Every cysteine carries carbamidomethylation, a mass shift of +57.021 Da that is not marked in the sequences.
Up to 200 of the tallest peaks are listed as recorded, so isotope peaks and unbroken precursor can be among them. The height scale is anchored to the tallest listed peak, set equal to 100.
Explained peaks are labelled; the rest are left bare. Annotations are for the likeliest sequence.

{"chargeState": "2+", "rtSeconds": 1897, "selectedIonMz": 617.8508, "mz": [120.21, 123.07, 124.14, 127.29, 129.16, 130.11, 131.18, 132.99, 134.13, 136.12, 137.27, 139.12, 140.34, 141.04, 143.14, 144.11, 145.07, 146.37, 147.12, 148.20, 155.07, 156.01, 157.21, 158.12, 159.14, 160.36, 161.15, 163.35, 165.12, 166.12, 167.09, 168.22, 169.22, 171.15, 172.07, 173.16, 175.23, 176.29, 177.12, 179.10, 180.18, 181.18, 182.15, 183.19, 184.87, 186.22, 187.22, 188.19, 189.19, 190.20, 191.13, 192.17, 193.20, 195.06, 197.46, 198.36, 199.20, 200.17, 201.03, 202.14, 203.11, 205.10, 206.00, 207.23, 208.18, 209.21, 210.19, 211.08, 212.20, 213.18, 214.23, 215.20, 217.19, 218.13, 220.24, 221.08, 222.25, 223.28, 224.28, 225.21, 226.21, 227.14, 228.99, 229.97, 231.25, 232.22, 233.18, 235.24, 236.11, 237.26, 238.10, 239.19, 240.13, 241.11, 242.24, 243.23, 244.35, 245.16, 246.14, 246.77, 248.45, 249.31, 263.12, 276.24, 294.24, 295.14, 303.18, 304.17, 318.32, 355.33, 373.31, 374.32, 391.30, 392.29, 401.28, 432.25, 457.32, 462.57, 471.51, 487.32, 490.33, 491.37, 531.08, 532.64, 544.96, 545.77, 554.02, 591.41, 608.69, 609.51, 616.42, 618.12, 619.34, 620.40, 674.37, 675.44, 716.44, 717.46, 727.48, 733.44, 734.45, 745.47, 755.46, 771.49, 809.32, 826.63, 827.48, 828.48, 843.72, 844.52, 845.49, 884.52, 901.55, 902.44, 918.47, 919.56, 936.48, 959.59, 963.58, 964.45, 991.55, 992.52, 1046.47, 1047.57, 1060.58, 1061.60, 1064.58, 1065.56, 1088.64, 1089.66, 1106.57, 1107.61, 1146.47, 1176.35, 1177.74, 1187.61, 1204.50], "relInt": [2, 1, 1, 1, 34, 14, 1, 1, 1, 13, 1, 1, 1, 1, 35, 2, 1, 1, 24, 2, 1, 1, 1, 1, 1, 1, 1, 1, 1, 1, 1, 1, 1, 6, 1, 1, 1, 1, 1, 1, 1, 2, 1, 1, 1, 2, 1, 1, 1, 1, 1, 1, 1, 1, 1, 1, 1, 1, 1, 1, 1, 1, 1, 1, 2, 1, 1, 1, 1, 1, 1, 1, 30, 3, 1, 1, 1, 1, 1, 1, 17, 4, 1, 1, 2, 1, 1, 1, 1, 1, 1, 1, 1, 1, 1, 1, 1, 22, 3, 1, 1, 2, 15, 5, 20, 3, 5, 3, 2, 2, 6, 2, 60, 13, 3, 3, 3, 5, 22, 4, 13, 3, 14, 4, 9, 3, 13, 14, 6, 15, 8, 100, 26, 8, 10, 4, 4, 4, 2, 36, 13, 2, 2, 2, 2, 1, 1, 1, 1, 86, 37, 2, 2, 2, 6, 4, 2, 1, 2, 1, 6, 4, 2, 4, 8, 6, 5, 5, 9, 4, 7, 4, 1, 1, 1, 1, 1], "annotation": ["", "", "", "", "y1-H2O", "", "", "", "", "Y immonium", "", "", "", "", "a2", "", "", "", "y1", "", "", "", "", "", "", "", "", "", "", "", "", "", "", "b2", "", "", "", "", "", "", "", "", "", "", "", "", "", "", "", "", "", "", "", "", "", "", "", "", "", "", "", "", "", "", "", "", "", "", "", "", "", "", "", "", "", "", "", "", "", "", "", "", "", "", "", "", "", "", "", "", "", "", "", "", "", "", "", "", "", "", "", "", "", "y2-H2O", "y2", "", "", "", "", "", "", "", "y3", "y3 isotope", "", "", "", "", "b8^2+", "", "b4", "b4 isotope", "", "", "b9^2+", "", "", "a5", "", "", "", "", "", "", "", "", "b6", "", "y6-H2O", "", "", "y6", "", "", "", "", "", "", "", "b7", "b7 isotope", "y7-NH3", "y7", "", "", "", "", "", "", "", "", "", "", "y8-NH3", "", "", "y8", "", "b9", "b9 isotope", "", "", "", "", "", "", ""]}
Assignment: GIYREPKPFK (prob. 99%)
Mods: none
Formula: C59H91N15O14
Share of listed intensity explained: 45%
Bond coverage: 7 of 9
From protein: SprD (NU08_2865, A0A444VWN6)
Precursor neutral mass: 1233.687 Da
Stretches of unproven order: G1-I2, E5-P6

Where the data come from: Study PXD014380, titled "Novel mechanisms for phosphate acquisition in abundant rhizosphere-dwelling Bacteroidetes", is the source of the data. The sample originates from Flavobacterium sp. 316. Experimental condition: strain: DSM2064 (UW101); treatment: phosphate deplete; dose: 50 µM KH2PO4; medium: Minimal A medium with glucose. Digestion protease: trypsin. MS instrument: Orbitrap Fusion ETD. Fragment m/z values are accurate only to about 0.5.